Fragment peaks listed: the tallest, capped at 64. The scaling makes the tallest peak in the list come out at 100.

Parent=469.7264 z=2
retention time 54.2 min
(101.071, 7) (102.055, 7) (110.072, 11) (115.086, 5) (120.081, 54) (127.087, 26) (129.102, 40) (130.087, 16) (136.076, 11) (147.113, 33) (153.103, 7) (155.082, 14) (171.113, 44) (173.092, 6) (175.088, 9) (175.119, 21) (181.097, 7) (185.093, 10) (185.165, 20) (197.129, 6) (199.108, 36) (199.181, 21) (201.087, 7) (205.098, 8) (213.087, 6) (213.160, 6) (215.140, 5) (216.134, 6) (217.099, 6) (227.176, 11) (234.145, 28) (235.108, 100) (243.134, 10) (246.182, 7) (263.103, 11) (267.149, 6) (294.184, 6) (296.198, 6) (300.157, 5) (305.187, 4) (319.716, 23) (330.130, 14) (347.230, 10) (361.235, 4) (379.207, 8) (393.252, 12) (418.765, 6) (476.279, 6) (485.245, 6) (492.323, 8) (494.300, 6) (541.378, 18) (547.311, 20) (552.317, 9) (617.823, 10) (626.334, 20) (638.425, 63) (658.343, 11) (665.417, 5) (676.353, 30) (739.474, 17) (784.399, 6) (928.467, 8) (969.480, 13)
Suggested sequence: DFEAEISK (near certain)
Chemical formula: C41H63N9O16
Explained intensity: 39%
Backbone bonds with an ion: 5 of 7
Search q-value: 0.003
From protein: Eukaryotic translation initiation factor 3 subunit C (733086, A0A8R2G9M0)
Order not fixed by the main ion series: D1-F2, A4-E5
Annotation: 102.055 = Imm-E, 120.081 = Imm-F, 129.102 = y1-H2O, 130.087 = y1-NH3, 147.113 = y1, 216.134 = y2-H2O, 234.145 = y2, 235.108 = a2, 263.103 = b2, 330.130 = int EAE, 347.230 = y3, 547.311 = y5, 658.343 = y6-H2O, 676.353 = y6

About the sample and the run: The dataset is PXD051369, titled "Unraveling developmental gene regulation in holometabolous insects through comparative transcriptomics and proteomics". The specimen is from Bombyx mori. Conditions of this sample: material: whole animal; time: pupa, day 3 post-pupation; stage: pupa. The digesting enzyme was trypsin. The measurements used Orbitrap Exploris 480 as the mass spectrometer and HCD for fragmentation.